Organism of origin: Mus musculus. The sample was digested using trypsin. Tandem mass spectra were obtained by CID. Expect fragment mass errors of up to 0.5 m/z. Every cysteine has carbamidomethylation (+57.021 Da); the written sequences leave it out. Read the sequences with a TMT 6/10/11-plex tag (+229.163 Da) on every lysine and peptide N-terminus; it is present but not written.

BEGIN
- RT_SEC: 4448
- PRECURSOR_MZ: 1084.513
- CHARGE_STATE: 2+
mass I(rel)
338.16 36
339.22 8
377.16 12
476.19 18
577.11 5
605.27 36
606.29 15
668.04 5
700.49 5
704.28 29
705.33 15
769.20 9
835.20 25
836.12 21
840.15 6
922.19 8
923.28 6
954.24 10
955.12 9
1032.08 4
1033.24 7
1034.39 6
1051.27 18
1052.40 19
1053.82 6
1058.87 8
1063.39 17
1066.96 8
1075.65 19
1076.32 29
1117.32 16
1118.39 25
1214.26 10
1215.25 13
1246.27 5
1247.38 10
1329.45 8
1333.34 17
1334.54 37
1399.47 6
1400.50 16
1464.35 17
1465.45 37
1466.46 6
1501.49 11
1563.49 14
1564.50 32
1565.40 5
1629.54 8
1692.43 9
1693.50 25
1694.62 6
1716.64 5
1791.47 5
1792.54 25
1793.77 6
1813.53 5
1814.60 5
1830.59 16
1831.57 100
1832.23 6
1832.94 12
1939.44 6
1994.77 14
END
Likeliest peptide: FVEVMSEYNATQSDYR
Match probability: 0.99
Also possible: none
Mods: only the fixed ones; Elemental formula: C92[13C]4H143N22[15N]O32S; Monoisotopic mass: 2167.0095 Da; Cleavages seen: 12 of 15; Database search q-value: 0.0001; Taxon: Mus musculus; Order not fixed by the main ion series: Q12-D14, Y15-R16
Peak identities:
y(2) 338.16
b(1) 377.16
b(2) 476.19
a(3) 577.11
b(3) 605.27
b(3) isotope 606.29
y(5) 668.04
b(4) 704.28
b(4) isotope 705.33
y(6) 769.20
b(5) 835.20
y(7) 840.15
b(6) 922.19
b(6) isotope 923.28
y(8) 954.24
b(7)-H2O 1033.24
b(7) 1051.27
prec-H2O++ 1075.65
prec-NH3++ 1076.32
y(9) 1117.32
b(8) 1214.26
y(10) 1246.27
y(11) 1333.34
b(10) 1399.47
y(12) 1464.35
y(13) 1563.49
y(14) 1692.43
y(15) 1791.47
b(14)-NH3 1813.53
b(14)-NH3 isotope 1814.60
b(14) 1830.59